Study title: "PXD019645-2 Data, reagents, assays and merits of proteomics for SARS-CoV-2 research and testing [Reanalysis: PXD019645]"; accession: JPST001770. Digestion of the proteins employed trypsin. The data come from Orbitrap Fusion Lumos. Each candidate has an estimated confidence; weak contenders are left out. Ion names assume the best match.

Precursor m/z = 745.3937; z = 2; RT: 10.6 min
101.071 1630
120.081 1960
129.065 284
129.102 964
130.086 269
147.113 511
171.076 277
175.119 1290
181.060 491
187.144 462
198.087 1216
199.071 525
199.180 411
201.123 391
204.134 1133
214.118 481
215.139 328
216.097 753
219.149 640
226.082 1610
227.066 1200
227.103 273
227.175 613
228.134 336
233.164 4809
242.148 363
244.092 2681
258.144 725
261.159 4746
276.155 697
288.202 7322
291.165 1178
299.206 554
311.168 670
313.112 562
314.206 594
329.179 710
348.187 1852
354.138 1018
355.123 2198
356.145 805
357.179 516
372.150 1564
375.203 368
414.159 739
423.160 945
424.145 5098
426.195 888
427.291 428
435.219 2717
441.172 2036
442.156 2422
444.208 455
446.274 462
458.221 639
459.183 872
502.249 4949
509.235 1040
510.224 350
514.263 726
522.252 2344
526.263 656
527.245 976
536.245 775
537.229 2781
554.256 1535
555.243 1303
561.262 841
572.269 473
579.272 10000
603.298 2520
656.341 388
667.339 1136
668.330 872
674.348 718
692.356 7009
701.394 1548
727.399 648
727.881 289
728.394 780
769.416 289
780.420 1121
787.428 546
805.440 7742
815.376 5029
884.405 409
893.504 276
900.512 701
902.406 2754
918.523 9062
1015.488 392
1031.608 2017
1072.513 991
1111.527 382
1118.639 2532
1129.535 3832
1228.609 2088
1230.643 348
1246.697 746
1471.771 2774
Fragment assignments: 147.113: y1, 204.134: y2, 291.165: y3, 348.187: y4, 435.219: y5, 522.252: y6, 579.272: y7, 692.356: y8, 805.440: y9, 918.523: y10, 1031.608: y11, 1118.639: y12, 1246.697: y13, 244.092: b2, 372.150: b3, 459.183: b4, 572.269: b5, 129.102: y1-H2O, 130.086: y1-NH3, 561.262: y7-H2O, 674.348: y8-H2O, 787.428: y9-H2O, 900.512: y10-H2O, 226.082: b2-H2O, 227.066: b2-NH3, 354.138: b3-H2O, 355.123: b3-NH3, 441.172: b4-H2O, 442.156: b4-NH3, 554.256: b5-H2O, 555.243: b5-NH3, 667.339: b6-H2O, 668.330: b6-NH3, 780.420: b7-H2O, 893.504: b8-H2O, 101.071: a1, 216.097: a2, 199.180: int. II-CO, 201.123: int. SI, 227.175: int. II, 258.144: int. LGS, 311.168: int. QSI-H2O, 314.206: int. SII, 329.179: int. QSI, 427.291: int. SIIL, 444.208: int. DQSI
Sequence: QDQSIILLGSSGSGK (prob. 0.99)
Modifications: none | Molecular formula: C62H108N18O24 | Theoretical neutral mass: 1488.7784 Da | Error: -3.7 ppm | Intensity explained: 52% | Bond coverage: 13 of 14 | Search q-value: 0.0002 | Measured neutral mass: 1488.773 Da